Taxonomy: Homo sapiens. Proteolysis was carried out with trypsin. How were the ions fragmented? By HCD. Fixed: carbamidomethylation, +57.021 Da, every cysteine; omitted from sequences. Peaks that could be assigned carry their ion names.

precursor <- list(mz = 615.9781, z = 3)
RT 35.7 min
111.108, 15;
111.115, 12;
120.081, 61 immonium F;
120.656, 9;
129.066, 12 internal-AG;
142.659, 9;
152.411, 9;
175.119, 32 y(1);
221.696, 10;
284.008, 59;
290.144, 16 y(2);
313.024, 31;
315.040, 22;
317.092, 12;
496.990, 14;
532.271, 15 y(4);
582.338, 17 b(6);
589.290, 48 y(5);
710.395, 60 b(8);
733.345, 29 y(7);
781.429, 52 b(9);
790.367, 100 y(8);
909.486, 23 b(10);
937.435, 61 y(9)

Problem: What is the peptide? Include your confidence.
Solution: GRPASLAGAQFGGSGLEDR, 99%

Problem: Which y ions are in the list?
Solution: y1, y2, y4, y5, y7, y8 and y9.

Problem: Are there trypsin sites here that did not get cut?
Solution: Zero missed sites.